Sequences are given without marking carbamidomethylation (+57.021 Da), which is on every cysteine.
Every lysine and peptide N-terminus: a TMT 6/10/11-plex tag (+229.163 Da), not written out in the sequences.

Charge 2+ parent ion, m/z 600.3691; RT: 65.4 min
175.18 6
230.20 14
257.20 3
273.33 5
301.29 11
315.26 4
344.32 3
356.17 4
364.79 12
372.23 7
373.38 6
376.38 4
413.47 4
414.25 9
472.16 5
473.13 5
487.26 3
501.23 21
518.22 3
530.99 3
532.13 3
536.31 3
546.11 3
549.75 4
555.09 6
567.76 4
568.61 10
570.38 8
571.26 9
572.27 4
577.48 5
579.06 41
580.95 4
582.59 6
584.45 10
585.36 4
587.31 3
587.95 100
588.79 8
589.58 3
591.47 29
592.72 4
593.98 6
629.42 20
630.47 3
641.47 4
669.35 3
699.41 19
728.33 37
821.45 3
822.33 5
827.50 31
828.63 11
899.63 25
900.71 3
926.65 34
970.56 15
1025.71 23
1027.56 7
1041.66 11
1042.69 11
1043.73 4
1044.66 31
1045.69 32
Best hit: AAEQVVVVR
Match confidence: almost certain, 99%
Chemical formula: C50[13C]4H95N14[15N]O15 | Calculated mass: 1198.7237 Da | Mass error: -0.0 ppm | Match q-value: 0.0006 | Species: Paratrimastix pyriformis | Observed mass: 1198.724 Da
Peak labels:
- 175.18: y1
- 257.20: y2-NH3
- 273.33: a1
- 301.29: b1
- 344.32: a2
- 372.23: b2
- 501.23: b3
- 571.26: y5
- 572.27: y5 isotope
- 591.47: precursor-H2O++
- 629.42: b4
- 630.47: b4 isotope
- 699.41: y6
- 728.33: b5
- 827.50: b6
- 899.63: y8
- 900.71: y8 isotope
- 926.65: b7
- 1025.71: b8

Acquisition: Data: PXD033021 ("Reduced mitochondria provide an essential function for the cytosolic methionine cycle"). The sample was obtained from Paratrimastix pyriformis. Sample conditions: material: cells; tmt channels: differential centrifugation subcellular fractions (LOPIT). Peptides were produced with trypsin as the protease. The fragmentation method was CID, and the measurements were made on Orbitrap Fusion. Fragment tolerance: 0.5 m/z.